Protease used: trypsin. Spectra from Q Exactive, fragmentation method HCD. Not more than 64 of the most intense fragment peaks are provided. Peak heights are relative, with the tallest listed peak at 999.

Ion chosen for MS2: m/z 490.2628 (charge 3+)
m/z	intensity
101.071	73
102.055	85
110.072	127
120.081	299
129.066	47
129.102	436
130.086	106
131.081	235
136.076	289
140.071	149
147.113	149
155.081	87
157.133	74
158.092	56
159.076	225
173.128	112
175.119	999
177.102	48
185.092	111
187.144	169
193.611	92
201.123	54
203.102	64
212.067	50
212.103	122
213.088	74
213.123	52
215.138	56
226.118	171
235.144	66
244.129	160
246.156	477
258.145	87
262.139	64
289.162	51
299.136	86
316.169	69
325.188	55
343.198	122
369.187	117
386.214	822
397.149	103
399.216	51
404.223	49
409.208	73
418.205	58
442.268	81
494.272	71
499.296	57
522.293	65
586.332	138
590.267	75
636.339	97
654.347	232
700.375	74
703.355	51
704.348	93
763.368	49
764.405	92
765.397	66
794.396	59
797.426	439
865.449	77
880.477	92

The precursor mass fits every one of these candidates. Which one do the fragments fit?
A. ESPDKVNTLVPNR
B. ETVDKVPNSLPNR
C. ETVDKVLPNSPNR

B
In terms of matched b and y ions, the counts are 4 for A, 9 for B and 6 for C.

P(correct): 99%
Peak labels:
m/z 175.119: y1
m/z 386.214: y3
m/z 797.426: y7
m/z 654.347: b6-H2O
m/z 586.332: y5
m/z 343.198: int VDK
m/z 369.187: y3-NH3
m/z 193.611: y3(2+)
m/z 299.136: int PNS
m/z 102.055: a1
m/z 442.268: int VDKV
m/z 865.449: b8-H2O
m/z 700.375: y6
m/z 213.088: b2-H2O
m/z 203.102: a2
m/z 499.296: y4
m/z 158.092: y1-NH3
m/z 325.188: int LPN
m/z 399.216: y7(2+)
m/z 289.162: y2